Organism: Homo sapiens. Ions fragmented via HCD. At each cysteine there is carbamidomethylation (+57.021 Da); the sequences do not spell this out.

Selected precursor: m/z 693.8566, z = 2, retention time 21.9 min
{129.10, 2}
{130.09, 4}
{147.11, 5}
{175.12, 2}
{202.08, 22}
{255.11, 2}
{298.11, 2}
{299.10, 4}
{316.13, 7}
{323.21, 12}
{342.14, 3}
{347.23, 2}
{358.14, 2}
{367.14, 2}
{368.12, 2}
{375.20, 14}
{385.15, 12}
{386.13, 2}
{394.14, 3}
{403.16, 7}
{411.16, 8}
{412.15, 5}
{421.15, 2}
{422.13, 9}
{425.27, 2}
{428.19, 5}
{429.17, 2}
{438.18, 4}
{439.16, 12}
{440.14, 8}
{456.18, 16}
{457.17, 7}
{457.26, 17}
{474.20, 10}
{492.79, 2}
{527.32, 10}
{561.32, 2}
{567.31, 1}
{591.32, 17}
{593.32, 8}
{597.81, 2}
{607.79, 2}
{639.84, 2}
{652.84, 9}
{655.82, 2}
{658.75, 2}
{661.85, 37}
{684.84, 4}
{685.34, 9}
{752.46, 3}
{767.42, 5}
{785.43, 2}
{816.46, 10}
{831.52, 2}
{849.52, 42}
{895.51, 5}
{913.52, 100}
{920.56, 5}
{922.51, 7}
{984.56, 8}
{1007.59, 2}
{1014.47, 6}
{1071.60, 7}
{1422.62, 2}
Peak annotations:
147.11 y1+ +K
347.23 y3+ +SL
591.32 y5+ +PM(ox)
816.46 y7+ +PK
913.52 y8+ +P
457.26 y8++
984.56 y9+ +A
492.79 y9++
1071.60 y10+ +S
593.32 y11++ +N
202.08 b2+ +SN
316.13 b3+ +N
403.16 b4+ +S
474.20 b5+ +A
129.10 y1-H2O+
130.09 y1-NH3+
527.32 y5-CH4SO+
752.46 y7-CH4SO+
849.52 y8-CH4SO+
895.51 y8-H2O+
425.27 y8-CH4SO++
920.56 y9-CH4SO+
1007.59 y10-CH4SO+
561.32 y11-CH4SO++
298.11 b3-H2O+
299.10 b3-NH3+
385.15 b4-H2O+
386.13 b4-NH3+
456.18 b5-H2O+
457.17 b5-NH3+
685.34 precursor-NH3++
323.21 PPK internal
Potential peptides:
1. SNNSAPPKPM(ox)SLK - 99%
Theoretical neutral mass: 1385.6973 Da | Precursor mass error: +1.0 ppm | Intensity explained: 68% | Backbone bonds with an ion: 8 of 12 | Source protein: T-complex protein 10A homolog 1 (TCP10L, Q8TDR4) | Taxon: Homo sapiens | Neutral mass: 1385.699 Da | Residues the ladder does not order: S1-N2, P7-K8, P9-M10, S11-L12